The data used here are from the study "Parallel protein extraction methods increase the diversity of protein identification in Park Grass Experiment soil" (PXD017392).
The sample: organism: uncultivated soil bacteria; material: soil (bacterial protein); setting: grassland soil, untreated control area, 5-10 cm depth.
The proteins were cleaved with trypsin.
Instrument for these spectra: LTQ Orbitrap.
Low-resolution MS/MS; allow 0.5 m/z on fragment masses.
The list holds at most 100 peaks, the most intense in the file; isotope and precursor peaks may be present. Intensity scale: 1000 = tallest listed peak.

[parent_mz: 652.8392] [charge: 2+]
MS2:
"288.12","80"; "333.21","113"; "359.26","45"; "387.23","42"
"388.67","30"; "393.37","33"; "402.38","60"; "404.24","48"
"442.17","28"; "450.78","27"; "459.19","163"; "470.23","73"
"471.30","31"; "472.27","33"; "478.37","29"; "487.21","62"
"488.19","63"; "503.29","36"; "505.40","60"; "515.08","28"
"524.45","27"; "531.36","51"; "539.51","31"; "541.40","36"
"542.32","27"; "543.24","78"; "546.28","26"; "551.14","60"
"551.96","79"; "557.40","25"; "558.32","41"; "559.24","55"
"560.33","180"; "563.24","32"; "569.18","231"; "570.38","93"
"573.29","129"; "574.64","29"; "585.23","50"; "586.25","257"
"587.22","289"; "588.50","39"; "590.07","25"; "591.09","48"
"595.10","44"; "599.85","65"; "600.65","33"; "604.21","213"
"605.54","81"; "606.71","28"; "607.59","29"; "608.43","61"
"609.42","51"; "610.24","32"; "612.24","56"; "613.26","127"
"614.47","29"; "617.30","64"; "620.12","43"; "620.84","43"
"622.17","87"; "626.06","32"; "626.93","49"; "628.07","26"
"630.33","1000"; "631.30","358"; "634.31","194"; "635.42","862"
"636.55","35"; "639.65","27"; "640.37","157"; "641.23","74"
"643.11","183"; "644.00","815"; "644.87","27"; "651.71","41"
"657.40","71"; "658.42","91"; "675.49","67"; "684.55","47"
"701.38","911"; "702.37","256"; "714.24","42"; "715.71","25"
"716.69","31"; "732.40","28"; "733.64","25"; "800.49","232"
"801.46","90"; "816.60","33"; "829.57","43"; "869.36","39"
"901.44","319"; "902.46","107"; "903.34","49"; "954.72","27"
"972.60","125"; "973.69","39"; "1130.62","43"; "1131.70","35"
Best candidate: ANFATVAGNGNLR
Estimated confidence: confident
Theoretical neutral mass: 1303.6633 Da | Mass error: +0.4 ppm | Precursor neutral mass: 1303.664 Da
Assigned peaks:
288.12  y2+
333.21  b3+
387.23  b4-NH3+
402.38  y3+
404.24  b4+
459.19  y4+
487.21  b5-H2O+
488.19  b5-NH3+
560.33  y11++
573.29  y5+
586.25  b6-H2O+
587.22  b6-NH3+
604.21  b6+
613.26  y6-NH3+
630.33  y6+
631.30  y6+ M+1
644.00  p-H2O++
657.40  b7-H2O+
658.42  b7-NH3+
675.49  b7+
701.38  y7+
702.37  y7+ M+1
732.40  b8+
800.49  y8+
801.46  y8+ M+1
901.44  y9+
902.46  y9+ M+1
972.60  y10+
973.69  y10+ M+1
1130.62  b12+
1131.70  b12+ M+1